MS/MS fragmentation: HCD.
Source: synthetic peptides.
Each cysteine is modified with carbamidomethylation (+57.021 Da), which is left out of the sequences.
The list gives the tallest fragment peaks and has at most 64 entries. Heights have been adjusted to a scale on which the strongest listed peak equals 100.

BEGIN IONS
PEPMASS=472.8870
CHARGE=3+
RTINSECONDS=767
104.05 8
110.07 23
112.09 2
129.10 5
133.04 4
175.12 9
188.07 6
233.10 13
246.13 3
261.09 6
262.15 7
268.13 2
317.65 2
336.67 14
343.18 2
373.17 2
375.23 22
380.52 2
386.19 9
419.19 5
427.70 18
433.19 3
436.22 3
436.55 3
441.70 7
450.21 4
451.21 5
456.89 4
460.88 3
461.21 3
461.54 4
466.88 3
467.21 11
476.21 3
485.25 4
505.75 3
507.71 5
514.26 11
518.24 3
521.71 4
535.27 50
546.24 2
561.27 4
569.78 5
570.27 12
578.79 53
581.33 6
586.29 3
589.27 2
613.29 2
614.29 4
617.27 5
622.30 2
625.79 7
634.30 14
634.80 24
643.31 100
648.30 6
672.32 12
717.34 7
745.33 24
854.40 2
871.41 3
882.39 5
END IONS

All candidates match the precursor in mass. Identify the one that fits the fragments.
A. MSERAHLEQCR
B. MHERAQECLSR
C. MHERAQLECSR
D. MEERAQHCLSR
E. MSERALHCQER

Choice D (MEERAQHCLSR). Matching b and y ions: 3 for A, 9 for B, 3 for C, 19 for D and 3 for E.

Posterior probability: 0.99
Explained peaks:
175.12: y1
262.15: y2
375.23: y3
535.27: y4
268.13: y4^2
672.32: y5
336.67: y5^2
436.22: y7^2
514.26: y8^2
343.18: y8^3
578.79: y9^2
386.19: y9^3
643.31: y10^2
261.09: b2
546.24: b4
617.27: b5
745.33: b6
373.17: b6^2
882.39: b7
441.70: b7^2
521.71: b8^2
518.24: y4-17
854.40: y7-17
427.70: y7-17^2
505.75: y8-17^2
569.78: y9-18^2
570.27: y9-17^2
634.30: y10-18^2
634.80: y10-17^2
433.19: b7-17^2
233.10: a2
589.27: a5
717.34: a6
467.21: precursor-17^3
485.25: int ERAQ
104.05: M immonium
110.07: H immonium
112.09: R-17 immonium
133.04: C(cam) immonium